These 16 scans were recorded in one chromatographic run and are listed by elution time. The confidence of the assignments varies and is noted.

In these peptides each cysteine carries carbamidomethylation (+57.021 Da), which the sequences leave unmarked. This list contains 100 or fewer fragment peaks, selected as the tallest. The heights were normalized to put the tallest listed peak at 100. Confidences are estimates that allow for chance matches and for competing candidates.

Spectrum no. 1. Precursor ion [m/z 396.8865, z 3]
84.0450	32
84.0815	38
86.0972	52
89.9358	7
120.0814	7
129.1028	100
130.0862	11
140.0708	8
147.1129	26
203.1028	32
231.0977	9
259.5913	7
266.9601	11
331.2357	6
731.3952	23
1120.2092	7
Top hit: TEVKADVDALK
Confidence: high
Chemical formula: C51H89N13O19
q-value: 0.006
Observed mass: 1187.638 Da
Assigned peaks:
129.1028  y1-H2O
86.0972  immonium L/I
84.0815  immonium K-NH3
203.1028  a2
84.0450  immonium E-H2O
147.1129  y1
731.3952  y7
130.0862  y1-NH3
231.0977  b2
331.2357  y3

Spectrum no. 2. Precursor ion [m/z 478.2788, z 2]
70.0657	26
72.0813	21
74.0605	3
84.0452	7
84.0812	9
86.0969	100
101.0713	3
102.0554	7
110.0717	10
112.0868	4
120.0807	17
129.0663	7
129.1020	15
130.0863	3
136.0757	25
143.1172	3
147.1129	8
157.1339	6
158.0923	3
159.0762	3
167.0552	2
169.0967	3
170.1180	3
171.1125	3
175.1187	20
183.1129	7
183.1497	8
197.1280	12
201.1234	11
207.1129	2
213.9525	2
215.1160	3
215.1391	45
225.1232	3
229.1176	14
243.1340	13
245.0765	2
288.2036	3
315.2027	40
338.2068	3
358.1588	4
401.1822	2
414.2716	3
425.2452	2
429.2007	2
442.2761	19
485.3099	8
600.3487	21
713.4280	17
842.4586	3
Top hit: LDELAVPAK
Confidence: high
Chemical formula: C43H74N10O14
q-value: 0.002
Observed mass: 954.543 Da
Assigned peaks:
86.0969  immonium L/I
215.1391  internal EL-CO
315.2027  y3
70.0657  immonium P
72.0813  immonium V
129.1020  y1-H2O
229.1176  b2
243.1340  internal EL
197.1280  internal VP
201.1234  a2
84.0812  immonium K-NH3
147.1129  y1
485.3099  y5
102.0554  immonium E
84.0452  immonium E-H2O
358.1588  b3
171.1125  internal AV
169.0967  internal PA
225.1232  internal EL-H2O
842.4586  y8
414.2716  y4
143.1172  internal AV-CO
130.0863  y1-NH3
429.2007  internal DELA
245.0765  internal DE

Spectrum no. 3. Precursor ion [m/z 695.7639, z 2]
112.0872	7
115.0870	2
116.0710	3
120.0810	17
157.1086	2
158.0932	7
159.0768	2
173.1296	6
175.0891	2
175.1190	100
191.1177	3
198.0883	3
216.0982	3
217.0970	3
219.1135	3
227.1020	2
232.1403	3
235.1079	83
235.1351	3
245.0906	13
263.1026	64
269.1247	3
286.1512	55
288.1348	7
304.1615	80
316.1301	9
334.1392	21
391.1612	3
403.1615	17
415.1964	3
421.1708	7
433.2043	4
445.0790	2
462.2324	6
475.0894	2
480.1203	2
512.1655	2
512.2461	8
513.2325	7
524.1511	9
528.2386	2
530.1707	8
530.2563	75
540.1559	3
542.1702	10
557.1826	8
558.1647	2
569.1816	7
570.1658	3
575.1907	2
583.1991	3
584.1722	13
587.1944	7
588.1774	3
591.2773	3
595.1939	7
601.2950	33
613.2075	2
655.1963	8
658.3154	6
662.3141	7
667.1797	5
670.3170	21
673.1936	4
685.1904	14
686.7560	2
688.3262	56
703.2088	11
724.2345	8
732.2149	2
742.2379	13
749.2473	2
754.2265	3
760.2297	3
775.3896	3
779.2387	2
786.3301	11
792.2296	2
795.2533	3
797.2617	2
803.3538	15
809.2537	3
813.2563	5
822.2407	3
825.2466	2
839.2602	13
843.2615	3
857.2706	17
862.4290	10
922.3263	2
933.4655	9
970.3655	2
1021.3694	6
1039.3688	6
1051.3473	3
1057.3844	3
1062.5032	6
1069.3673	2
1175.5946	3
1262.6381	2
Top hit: no reliable match
Observed mass: 1389.513 Da

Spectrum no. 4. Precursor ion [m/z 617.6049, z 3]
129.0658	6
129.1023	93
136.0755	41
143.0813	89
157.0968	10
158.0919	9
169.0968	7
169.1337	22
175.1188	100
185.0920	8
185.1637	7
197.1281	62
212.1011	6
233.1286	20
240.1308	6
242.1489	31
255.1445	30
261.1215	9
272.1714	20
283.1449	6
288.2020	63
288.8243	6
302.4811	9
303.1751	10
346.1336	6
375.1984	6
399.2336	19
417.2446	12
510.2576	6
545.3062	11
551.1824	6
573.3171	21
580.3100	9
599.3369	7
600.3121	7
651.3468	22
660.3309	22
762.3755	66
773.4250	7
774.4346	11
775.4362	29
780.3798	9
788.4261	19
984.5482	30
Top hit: no peptide assigned
Observed mass: 1849.793 Da

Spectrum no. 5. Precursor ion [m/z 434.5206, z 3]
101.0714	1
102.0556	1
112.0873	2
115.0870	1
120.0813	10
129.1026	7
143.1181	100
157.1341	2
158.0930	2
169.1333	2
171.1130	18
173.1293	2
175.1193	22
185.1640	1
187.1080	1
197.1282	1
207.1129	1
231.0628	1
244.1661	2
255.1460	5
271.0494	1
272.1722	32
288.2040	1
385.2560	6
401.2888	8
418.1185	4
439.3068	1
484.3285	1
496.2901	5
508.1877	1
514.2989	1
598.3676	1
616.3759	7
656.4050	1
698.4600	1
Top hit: none found
Observed mass: 1300.540 Da

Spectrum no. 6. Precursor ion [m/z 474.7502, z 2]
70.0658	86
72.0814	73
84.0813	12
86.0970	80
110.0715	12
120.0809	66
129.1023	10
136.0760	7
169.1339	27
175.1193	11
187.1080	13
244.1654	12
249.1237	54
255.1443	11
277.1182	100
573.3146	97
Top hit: FEVPGFPR
Confidence: moderate
Observed mass: 947.486 Da
Assigned peaks:
277.1182  b2
573.3146  y5
70.0658  immonium P
72.0814  immonium V
120.0809  immonium F
249.1237  a2
175.1193  y1
255.1443  y2-NH3

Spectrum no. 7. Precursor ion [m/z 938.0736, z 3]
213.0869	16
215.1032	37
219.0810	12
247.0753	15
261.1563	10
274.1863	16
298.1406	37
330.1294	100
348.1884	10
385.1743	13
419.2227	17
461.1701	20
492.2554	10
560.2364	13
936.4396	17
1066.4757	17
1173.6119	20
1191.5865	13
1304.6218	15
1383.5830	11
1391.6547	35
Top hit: no confident match
Observed mass: 2811.199 Da
A peptide near this m/z would explain some peaks: DVDMVVYDEDFDYDDAAKDAVASNK (3+), giving b2 215.1032, y2 261.1563, b3 330.1294, y3 348.1884, y4 419.2227, b4 461.1701, b5 560.2364

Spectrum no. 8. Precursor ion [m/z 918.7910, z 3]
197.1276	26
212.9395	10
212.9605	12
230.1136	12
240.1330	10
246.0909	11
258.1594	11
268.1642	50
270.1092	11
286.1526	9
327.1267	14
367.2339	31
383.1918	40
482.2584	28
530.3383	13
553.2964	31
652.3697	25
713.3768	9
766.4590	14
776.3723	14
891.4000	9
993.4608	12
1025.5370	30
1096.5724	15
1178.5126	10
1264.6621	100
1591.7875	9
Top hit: unidentified
Observed mass: 2753.351 Da

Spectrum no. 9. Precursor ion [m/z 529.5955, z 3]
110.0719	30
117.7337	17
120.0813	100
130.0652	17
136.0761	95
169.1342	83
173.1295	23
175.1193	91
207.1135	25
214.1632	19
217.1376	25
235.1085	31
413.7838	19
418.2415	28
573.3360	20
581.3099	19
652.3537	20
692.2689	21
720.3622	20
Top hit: no confident match
Observed mass: 1585.765 Da

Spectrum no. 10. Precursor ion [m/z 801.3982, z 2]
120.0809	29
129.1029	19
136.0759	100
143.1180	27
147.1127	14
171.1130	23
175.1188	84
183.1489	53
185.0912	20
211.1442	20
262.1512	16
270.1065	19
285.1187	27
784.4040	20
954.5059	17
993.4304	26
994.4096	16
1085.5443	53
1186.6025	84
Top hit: SGGTITMGLFLGYER
Confidence: high
Chemical formula: C71H112N18O22S
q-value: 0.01
Observed mass: 1600.782 Da
Assigned peaks:
136.0759  immonium Y
175.1188  y1
1186.6025  y10
1085.5443  y9
120.0809  immonium F
143.1180  internal GL-CO
285.1187  b4-H2O
171.1130  internal GL
784.4040  y6
954.5059  y8

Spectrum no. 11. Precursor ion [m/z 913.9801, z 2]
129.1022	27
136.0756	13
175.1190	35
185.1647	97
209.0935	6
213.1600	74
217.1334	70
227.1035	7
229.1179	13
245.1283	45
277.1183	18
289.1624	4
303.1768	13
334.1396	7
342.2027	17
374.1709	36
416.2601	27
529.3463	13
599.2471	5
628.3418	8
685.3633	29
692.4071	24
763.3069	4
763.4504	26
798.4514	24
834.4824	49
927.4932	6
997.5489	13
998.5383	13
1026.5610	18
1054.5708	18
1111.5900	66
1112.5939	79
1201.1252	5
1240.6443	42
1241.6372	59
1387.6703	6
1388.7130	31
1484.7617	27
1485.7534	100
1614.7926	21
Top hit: no reliable match
Observed mass: 1825.946 Da

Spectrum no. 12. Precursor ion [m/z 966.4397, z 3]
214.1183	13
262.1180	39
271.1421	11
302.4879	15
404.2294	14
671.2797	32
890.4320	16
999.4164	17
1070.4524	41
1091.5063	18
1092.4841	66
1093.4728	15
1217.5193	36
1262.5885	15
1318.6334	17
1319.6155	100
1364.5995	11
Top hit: none found
Observed mass: 2896.297 Da
A peptide near this m/z would explain some peaks: GDFDHVAEQAFFNVGGISDVEEQWAK (3+), giving y3 404.2294, b6 671.2797, b9 999.4164, b10 1070.4524, y9 1091.5063, b11 1217.5193, y12 1318.6334, b12 1364.5995

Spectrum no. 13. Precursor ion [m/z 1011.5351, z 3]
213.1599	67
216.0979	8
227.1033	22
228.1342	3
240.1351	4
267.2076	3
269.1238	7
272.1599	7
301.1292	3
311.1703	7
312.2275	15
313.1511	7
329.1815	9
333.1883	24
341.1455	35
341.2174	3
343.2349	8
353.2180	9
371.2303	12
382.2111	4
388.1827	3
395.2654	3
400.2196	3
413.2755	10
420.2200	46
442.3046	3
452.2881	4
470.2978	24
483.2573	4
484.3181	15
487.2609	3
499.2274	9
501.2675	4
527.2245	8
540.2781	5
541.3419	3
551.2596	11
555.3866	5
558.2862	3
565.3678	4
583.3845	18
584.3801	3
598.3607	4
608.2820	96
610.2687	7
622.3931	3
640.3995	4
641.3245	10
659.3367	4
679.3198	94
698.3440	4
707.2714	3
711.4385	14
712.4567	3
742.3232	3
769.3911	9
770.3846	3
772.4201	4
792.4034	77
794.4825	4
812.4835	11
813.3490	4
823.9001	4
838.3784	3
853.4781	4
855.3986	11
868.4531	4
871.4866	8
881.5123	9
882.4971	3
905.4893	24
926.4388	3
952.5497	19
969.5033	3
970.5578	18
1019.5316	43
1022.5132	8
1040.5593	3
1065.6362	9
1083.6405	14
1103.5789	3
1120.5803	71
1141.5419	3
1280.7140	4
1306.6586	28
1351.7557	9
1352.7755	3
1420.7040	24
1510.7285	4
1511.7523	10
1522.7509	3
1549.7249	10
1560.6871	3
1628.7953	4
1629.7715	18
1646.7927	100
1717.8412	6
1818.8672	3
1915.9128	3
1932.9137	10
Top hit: no reliable match
Observed mass: 3031.583 Da

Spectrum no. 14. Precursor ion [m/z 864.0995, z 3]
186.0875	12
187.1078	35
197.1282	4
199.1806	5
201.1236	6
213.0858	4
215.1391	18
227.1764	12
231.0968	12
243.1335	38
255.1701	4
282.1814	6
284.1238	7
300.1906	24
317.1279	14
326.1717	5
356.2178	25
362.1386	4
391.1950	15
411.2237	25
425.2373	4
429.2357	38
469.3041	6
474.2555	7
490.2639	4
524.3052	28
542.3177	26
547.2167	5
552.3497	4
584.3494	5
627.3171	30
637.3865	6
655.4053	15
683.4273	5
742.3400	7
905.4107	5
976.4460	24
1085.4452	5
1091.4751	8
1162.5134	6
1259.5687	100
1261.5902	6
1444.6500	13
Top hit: no confident match
Observed mass: 2589.277 Da

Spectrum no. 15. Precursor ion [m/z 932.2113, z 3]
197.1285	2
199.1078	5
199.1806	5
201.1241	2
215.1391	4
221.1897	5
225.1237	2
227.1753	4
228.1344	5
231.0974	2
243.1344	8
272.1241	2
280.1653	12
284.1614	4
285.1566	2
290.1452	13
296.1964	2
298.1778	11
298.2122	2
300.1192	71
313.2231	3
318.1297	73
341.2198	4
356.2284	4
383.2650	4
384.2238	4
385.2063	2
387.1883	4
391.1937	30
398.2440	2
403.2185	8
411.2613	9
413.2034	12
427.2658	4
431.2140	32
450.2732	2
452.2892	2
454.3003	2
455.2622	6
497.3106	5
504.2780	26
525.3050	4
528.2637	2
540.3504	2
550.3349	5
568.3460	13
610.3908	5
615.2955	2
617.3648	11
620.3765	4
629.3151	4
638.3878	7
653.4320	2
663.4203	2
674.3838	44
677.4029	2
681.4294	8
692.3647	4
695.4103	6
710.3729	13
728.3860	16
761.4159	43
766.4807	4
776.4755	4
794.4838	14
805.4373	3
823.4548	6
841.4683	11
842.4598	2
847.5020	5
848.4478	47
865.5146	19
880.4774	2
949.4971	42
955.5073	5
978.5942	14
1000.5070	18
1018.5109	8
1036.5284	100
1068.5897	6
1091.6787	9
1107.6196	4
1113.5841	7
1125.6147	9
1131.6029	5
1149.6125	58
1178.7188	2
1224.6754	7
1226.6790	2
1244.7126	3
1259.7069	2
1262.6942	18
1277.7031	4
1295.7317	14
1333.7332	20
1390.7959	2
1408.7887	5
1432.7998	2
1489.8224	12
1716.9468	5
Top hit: no peptide assigned
Observed mass: 2793.612 Da

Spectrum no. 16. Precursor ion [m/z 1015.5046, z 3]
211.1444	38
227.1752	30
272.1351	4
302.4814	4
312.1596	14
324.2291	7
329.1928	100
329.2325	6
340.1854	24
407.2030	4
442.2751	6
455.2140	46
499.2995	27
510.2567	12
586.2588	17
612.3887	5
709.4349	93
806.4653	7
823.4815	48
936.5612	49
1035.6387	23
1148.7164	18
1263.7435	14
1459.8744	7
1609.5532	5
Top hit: unknown
Observed mass: 3043.492 Da

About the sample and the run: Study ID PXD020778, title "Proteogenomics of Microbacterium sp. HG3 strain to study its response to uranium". In terms of species, the sample is from Microbacterium sp. Sample details: strain: HG3. The enzyme used for digestion was trypsin. Instrument = Q Exactive HF.